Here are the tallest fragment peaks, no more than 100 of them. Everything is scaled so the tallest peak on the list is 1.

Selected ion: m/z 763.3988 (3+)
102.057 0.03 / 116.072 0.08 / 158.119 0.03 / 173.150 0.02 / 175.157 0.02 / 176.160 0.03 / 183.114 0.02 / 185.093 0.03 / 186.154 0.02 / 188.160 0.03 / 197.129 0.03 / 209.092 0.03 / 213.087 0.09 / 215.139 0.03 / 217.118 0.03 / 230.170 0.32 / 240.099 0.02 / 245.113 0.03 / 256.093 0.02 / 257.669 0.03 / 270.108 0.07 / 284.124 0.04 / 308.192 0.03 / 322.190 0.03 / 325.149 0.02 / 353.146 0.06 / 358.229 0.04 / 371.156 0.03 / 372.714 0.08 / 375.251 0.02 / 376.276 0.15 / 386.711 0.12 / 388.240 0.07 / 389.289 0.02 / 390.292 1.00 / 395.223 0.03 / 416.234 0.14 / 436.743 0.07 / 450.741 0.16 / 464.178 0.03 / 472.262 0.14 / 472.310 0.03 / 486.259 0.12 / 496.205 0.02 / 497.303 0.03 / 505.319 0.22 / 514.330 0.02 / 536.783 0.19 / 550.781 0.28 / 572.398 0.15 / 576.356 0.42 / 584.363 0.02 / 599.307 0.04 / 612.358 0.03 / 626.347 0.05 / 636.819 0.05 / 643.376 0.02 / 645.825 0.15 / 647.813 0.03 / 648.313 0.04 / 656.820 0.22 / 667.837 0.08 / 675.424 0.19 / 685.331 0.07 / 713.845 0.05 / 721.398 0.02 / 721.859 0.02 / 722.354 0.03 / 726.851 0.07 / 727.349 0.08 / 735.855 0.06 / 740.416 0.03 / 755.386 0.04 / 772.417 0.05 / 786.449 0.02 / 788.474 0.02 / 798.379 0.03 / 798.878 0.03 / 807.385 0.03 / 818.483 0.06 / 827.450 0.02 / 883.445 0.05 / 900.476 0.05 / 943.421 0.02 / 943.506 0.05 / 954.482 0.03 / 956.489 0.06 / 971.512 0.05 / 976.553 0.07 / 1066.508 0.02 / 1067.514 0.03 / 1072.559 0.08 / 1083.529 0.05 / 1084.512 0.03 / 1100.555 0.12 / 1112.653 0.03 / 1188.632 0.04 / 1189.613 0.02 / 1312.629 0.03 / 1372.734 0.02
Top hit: unknown
Precursor neutral mass: 2287.175 Da

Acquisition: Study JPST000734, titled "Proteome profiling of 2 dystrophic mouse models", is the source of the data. Sample origin: Mus musculus. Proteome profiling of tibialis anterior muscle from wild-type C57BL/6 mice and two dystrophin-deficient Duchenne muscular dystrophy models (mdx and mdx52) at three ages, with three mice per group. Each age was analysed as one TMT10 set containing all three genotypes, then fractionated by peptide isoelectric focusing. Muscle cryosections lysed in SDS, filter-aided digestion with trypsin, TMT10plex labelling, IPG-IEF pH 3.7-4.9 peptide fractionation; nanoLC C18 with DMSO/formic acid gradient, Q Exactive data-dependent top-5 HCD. Sample conditions: strain: C57BL/6 background; material: tibialis anterior muscle; health: mixed: healthy and Duchenne muscular dystrophy models; time: 16 weeks of age; multiplexed genotypes: wild type, mdx, mdx52 (3 mice each); fraction: IEF fraction 47. Digestion protease: trypsin. Run on Q Exactive, fragmented with HCD.